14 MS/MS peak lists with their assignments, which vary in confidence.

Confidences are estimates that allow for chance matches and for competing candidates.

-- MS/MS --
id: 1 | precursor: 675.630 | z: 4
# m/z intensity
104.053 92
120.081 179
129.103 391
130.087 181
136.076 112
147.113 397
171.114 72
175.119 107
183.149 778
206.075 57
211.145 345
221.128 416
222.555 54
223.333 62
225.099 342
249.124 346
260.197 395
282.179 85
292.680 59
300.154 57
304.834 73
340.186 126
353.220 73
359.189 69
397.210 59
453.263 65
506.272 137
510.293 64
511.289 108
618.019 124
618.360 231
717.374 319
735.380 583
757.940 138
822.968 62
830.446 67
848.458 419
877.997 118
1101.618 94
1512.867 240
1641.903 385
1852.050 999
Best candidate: SHPLAATGLPLEGIALERELLEELK (0.90)
Modifications: none; Share of listed intensity explained: 76%; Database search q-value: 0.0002; Precursor neutral mass: 2698.491 Da; Order not shown by the fragments: S1-H2, P3-A5, A6-G8, G13-E23
Interpreted peaks:
129.10 → y_1-H2O
130.09 → y_1-NH3
147.11 → y_1
171.11 → internal GL
183.15 → internal PL-CO
211.15 → internal PL
225.10 → b_2
260.20 → y_2
282.18 → internal PLA
300.15 → internal LEG
340.19 → internal PLE
353.22 → internal PLAA
359.19 → b_8-H2O^2
397.21 → internal PLEG
506.27 → b_5
510.29 → internal PLEGI
511.29 → internal PLAATG
618.02 → y_16^3
717.37 → b_8-H2O
735.38 → b_8
830.45 → b_9-H2O
848.46 → b_9
878.00 → y_15^2
1512.87 → y_13
1641.90 → y_14
1852.05 → y_16

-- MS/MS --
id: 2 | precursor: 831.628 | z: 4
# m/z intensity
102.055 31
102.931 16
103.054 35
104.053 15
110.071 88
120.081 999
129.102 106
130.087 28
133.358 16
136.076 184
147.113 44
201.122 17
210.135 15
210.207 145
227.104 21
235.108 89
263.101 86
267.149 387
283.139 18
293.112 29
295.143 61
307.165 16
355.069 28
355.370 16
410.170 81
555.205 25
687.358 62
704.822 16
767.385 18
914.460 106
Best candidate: FFDFYEDFMGVKYPEEDLHFLYQSEK (0.60)
Precursor neutral mass: 3322.483 Da
Interpreted peaks:
102.06 → imm E
104.05 → imm M
110.07 → imm H
120.08 → imm F
129.10 → y_1-H2O
130.09 → y_1-NH3
136.08 → imm Y
147.11 → y_1
227.10 → internal PE
235.11 → internal FD-CO
263.10 → internal FD
267.15 → a_2
293.11 → internal YE
295.14 → b_2
410.17 → b_3
555.21 → internal DFYE
767.39 → y_6
914.46 → y_7

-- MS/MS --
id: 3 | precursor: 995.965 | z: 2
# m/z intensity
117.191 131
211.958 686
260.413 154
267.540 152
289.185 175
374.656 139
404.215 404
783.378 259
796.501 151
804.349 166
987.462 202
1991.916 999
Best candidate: EADIEREEHVNHQDAAK (0.60)
Precursor neutral mass: 1989.915 Da
Interpreted peaks:
289.19 → y_3
404.22 → y_4
783.38 → y_7
987.46 → p-NH3^2

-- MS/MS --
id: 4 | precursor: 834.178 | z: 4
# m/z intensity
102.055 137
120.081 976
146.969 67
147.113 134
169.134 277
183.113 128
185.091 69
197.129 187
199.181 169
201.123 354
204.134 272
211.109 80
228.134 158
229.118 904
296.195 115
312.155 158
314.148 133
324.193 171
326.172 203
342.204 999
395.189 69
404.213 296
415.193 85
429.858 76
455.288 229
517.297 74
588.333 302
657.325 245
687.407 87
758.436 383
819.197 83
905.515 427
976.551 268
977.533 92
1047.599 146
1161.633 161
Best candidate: EVLIPSFPVEPVDTTGAGDTFNAAFAVALAEGK (0.90)
Modifications: none; Share of listed intensity explained: 87%; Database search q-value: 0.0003; Precursor neutral mass: 3332.683 Da; Order not shown by the fragments: E1-V2, P5-F21, A30-E31
Interpreted peaks:
102.06 → a_1
120.08 → imm F
147.11 → y_1
169.13 → internal PV-CO
185.09 → internal PS
197.13 → internal PV
201.12 → a_2
204.13 → y_2
211.11 → b_2-H2O
229.12 → b_2
312.16 → internal PVD
324.19 → b_3-H2O
326.17 → internal PVE
342.20 → b_3
404.21 → y_4
455.29 → b_4
517.30 → y_5
588.33 → y_6
657.33 → internal PSFPVE
687.41 → y_7
758.44 → y_8
905.52 → y_9
976.55 → y_10
1047.60 → y_11
1161.63 → y_12

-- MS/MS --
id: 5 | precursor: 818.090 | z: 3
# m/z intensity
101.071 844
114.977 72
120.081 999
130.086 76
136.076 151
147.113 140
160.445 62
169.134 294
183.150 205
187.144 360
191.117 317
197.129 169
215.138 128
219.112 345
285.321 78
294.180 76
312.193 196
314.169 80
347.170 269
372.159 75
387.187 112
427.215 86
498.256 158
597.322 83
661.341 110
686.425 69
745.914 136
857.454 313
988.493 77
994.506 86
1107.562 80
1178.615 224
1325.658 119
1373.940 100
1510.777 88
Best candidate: FAQPITDAVALM[Oxidation]AIEYAAHYIK (0.90)
Modifications: oxidation on M12; Share of listed intensity explained: 75%; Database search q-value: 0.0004; Precursor neutral mass: 2451.248 Da; Order not shown by the fragments: F1-A2, P4-L11, E15-I21
Interpreted peaks:
101.07 → imm Q
120.08 → imm F
130.09 → y_1-NH3
136.08 → imm Y
147.11 → y_1
187.14 → internal IT-CO
191.12 → a_2
197.13 → internal IT-H2O
215.14 → internal IT
219.11 → b_2
294.18 → internal PIT-H2O
312.19 → internal PIT
314.17 → internal AIE
347.17 → b_3
387.19 → internal TDAV
427.22 → internal PITD
498.26 → internal PITDA
597.32 → internal PITDAV
994.51 → y_8
1107.56 → y_9
1178.62 → y_10
1325.66 → y_11

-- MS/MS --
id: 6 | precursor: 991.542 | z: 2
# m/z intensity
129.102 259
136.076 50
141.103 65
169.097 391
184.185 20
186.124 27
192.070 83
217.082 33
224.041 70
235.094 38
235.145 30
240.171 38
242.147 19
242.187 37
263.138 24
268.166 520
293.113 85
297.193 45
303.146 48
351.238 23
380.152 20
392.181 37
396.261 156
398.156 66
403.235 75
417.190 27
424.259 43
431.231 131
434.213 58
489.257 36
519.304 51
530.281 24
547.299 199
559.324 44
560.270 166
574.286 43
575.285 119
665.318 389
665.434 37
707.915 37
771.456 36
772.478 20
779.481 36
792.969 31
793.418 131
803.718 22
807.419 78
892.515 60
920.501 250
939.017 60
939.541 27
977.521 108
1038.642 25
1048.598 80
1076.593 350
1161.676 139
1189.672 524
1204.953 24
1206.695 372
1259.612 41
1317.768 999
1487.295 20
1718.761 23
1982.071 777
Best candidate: YRNLPYIGVLKPAVYES (0.99)
Modifications: none; Share of listed intensity explained: 80%; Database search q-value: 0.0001; Precursor neutral mass: 1981.069 Da; Order not shown by the fragments: Y1-N3, P5-Y6, A13-V14
Interpreted peaks:
136.08 → imm Y
141.10 → internal PA-CO
169.10 → internal PA
217.08 → y_2-H2O
235.09 → y_2
235.15 → internal VY-CO
242.19 → internal LK
263.14 → internal VY
268.17 → internal PAV
293.11 → internal YE
297.19 → internal KPA
303.15 → b_2-NH3
380.15 → y_3-H2O
392.18 → internal VYE
396.26 → internal KPAV
398.16 → y_3
417.19 → b_3-NH3
431.23 → internal PYIG
434.21 → b_3
489.26 → b_8^2
519.30 → a_4
530.28 → b_4-NH3
547.30 → b_4
560.27 → internal PAVYE
665.32 → y_6
707.92 → b_12^2
792.97 → b_14^2
793.42 → y_7
807.42 → b_6
920.50 → b_7
939.02 → b_16^2
977.52 → b_8
1048.60 → a_9
1076.59 → b_9
1161.68 → a_10
1189.67 → b_10
1317.77 → b_11
1982.07 → p

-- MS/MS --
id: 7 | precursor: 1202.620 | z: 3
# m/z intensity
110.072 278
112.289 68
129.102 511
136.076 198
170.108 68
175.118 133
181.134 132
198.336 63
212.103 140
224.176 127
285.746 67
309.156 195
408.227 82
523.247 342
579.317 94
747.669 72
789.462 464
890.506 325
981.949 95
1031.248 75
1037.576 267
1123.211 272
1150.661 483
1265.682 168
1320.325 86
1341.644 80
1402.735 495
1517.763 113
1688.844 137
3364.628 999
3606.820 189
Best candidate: KLPPNVDFYSASVYHSLGIDHDLFTPIFAVSR (0.90)
Modifications: none; Share of listed intensity explained: 71%; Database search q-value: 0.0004; Precursor neutral mass: 3604.838 Da; Order not shown by the fragments: K1-L2, P3-I19, P26-I27, F28-S31
Interpreted peaks:
110.07 → imm H
136.08 → imm Y
175.12 → y_1
212.10 → internal PN
224.18 → b_2-H2O
309.16 → internal PPN
523.25 → internal PPNVD
579.32 → y_5
789.46 → y_7
890.51 → y_8
1037.58 → y_9
1150.66 → y_10
1265.68 → y_11
1402.74 → y_12
1517.76 → y_13
3364.63 → y_30

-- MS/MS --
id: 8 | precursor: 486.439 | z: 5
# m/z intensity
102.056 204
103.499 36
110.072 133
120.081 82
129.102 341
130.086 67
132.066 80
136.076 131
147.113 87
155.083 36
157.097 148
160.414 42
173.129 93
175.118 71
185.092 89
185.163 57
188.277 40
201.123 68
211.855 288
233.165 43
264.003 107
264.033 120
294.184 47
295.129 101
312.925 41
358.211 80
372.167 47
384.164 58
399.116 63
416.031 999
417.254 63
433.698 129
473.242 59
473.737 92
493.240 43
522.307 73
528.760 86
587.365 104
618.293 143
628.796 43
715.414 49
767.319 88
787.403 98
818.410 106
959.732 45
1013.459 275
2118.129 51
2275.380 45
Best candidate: AYHSGNHVFIEVEDDGAGLNRK (0.90)
Modifications: none; Share of listed intensity explained: 40%; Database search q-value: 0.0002; Precursor neutral mass: 2427.159 Da; Order not shown by the fragments: A1-H3, S4-H7, I10-E13, G16-A17, G18-L19, N20-R21
Interpreted peaks:
102.06 → imm E
110.07 → imm H
120.08 → imm F
129.10 → y_1-H2O
130.09 → y_1-NH3
136.08 → imm Y
147.11 → y_1
294.18 → y_5^2
358.21 → y_7^2
372.17 → b_3
384.16 → b_7^2
417.25 → y_3
433.70 → b_8^2
473.24 → y_9^2
528.76 → y_10-H2O^2
587.37 → y_5
715.41 → y_7
767.32 → b_7
1013.46 → b_9

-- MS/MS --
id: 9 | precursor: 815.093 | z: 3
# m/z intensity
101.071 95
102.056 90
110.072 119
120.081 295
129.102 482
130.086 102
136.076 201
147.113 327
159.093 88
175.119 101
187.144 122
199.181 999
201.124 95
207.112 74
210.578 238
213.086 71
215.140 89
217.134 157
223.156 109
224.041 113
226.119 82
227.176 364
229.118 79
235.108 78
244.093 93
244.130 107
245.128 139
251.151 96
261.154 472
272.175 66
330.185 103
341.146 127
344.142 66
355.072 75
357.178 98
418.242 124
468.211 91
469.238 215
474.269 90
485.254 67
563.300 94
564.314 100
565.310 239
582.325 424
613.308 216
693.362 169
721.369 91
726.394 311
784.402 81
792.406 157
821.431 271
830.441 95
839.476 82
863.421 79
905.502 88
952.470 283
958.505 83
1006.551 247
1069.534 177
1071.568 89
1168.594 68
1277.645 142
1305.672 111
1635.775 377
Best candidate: ILPDQKIPTENELMQQFGVSR (0.90)
Modifications: none; Share of listed intensity explained: 42%; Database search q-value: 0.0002; Precursor neutral mass: 2442.257 Da; Order not shown by the fragments: P3-I7, P8-L13, G18-S20
Interpreted peaks:
101.07 → imm Q
102.06 → imm E
120.08 → imm F
175.12 → y_1
199.18 → a_2
226.12 → internal GVS-H2O
227.18 → b_2
244.13 → internal GVS
245.13 → y_2-NH3
341.15 → internal PDQ
357.18 → internal NEL
418.24 → y_4
469.24 → internal PDQK
565.31 → y_5
582.33 → internal PDQKI
821.43 → y_7
952.47 → y_8
1635.78 → y_14

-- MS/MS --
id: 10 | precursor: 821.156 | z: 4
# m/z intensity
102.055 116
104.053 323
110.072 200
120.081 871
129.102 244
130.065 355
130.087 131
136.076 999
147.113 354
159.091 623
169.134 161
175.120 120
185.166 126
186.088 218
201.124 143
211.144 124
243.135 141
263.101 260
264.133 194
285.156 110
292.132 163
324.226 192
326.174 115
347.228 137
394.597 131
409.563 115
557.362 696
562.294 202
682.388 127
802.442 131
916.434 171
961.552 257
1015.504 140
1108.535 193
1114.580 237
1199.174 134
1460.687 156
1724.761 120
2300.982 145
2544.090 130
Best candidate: QYIEMWANVPVEVHVASEFSYNMPLLSK (0.60)
Precursor neutral mass: 3280.595 Da
Interpreted peaks:
102.06 → imm E
104.05 → imm M
110.07 → imm H
120.08 → imm F
129.10 → y_1-H2O
130.09 → y_1-NH3
136.08 → imm Y
147.11 → y_1
159.09 → imm W
186.09 → internal AN
201.12 → internal LS
211.14 → internal PL
243.14 → internal IE
264.13 → a_2
285.16 → internal ANV
292.13 → b_2
324.23 → internal PLL
347.23 → y_3
557.36 → y_5
562.29 → internal PVEVH
802.44 → y_7
1114.58 → y_20-H2O^2
1460.69 → b_12

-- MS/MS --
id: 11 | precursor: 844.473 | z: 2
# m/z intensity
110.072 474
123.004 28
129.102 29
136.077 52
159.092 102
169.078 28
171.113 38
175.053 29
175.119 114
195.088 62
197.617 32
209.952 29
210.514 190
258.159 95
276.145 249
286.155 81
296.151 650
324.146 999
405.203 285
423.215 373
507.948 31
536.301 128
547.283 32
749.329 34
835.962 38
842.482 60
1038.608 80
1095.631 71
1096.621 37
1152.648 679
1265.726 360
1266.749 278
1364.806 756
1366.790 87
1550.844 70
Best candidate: HWVIGGPVNNGGIVLR (0.90)
Modifications: none; Share of listed intensity explained: 81%; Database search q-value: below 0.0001; Precursor neutral mass: 1686.931 Da; Order not shown by the fragments: H1-W2, P7-V8, N9-L15
Interpreted peaks:
110.07 → imm H
159.09 → imm W
171.11 → internal IG
175.12 → y_1
258.16 → internal WV-CO
286.16 → internal WV
296.15 → a_2
324.15 → b_2
405.20 → b_3-H2O
423.22 → b_3
536.30 → b_4
835.96 → p-NH3^2
842.48 → y_8
1038.61 → y_10
1095.63 → y_11
1152.65 → y_12
1265.73 → y_13
1364.81 → y_14

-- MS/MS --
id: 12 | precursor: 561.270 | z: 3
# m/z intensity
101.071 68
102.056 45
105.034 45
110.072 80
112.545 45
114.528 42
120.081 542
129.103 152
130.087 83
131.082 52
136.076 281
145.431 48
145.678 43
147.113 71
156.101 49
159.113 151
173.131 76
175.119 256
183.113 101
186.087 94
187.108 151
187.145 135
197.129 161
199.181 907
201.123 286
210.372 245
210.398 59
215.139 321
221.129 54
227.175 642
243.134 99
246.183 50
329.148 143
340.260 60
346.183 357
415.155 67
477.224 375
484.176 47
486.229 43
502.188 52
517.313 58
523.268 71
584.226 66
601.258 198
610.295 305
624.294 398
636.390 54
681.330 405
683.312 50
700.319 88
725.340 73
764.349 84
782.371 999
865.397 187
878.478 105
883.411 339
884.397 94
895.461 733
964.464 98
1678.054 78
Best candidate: VSGQNDVVTGTFMGNR (0.99)
Modifications: none; Share of listed intensity explained: 38%; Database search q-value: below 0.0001; Precursor neutral mass: 1680.788 Da; Order not shown by the fragments: V1-S2, G3-N5, T9-G10, G14-N15
Interpreted peaks:
101.07 → imm Q
120.08 → imm F
159.11 → a_2
175.12 → y_1
183.11 → internal VT-H2O
186.09 → internal GQ
187.11 → b_2
201.12 → internal VT
329.15 → internal NDV
346.18 → y_3
415.16 → internal GQND
477.22 → y_4
486.23 → b_5
584.23 → b_6-NH3
601.26 → b_6
624.29 → y_5
700.32 → b_7
725.34 → y_6
764.35 → y_7-H2O
865.40 → y_8-H2O
883.41 → y_8
964.46 → y_9-H2O

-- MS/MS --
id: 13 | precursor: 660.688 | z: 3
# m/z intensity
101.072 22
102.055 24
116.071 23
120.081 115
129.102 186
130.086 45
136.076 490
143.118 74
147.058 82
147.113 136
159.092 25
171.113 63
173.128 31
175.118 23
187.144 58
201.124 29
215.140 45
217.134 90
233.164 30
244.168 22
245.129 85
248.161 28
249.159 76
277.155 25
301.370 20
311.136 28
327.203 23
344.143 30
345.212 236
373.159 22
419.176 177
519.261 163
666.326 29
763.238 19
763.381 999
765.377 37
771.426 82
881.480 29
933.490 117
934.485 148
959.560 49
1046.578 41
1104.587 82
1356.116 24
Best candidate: VKDEVSIYIGIPFC[+71.0371]PTK (0.90)
Precursor neutral mass: 1979.042 Da
Interpreted peaks:
102.06 → imm E
116.07 → y_2-NH3^2
120.08 → imm F
129.10 → y_1-H2O
130.09 → y_1-NH3
136.08 → imm Y
143.12 → internal IG-CO
147.11 → y_1
171.11 → internal IG
173.13 → internal SI-CO
201.12 → internal SI
217.13 → internal PF-CO
245.13 → internal PF
248.16 → y_2
277.16 → b_5-H2O^2
327.20 → y_3-H2O
344.14 → internal DEV
345.21 → y_3
419.18 → internal PFC[+71.0371]
519.26 → y_4
666.33 → y_5
763.38 → y_6
771.43 → b_7
933.49 → y_8
934.49 → b_8
1046.58 → y_9
1104.59 → b_10

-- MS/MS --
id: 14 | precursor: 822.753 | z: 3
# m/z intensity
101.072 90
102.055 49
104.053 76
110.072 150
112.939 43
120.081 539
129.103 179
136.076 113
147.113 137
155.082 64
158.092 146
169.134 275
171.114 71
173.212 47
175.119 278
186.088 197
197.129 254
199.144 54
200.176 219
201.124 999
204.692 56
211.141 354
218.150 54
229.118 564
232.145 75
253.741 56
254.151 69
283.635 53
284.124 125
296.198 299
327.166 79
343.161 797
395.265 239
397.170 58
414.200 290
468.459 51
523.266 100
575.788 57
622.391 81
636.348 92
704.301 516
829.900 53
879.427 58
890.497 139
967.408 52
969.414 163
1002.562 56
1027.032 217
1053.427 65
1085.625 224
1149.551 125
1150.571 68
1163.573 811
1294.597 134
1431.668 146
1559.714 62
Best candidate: DLNAPVVVVQHMPEGFTASLADR (0.90)
Modifications: none; Share of listed intensity explained: 69%; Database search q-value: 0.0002; Precursor neutral mass: 2465.237 Da; Order not shown by the fragments: D1-L2, P5-V7, P13-D22
Interpreted peaks:
101.07 → imm Q
102.06 → imm E
104.05 → imm M
110.07 → imm H
120.08 → imm F
158.09 → y_1-NH3
169.13 → internal PV-CO
175.12 → y_1
186.09 → internal NA
197.13 → internal PV
199.14 → internal VV
201.12 → a_2
229.12 → b_2
284.12 → internal PEG
296.20 → internal PVV
343.16 → b_3
395.27 → internal PVVV
397.17 → b_4-NH3
414.20 → b_4
622.39 → internal PVVVVQ
829.90 → y_15^2
879.43 → y_16^2
890.50 → b_9-NH3
1027.03 → y_19^2
1163.57 → y_11
1294.60 → y_12
1431.67 → y_13
1559.71 → y_14

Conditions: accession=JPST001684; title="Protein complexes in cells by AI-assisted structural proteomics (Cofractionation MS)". The origin of the sample is Bacillus subtilis subsp. subtilis str. 168. Proteins were cut into peptides with trypsin. The measurements were made on Q Exactive.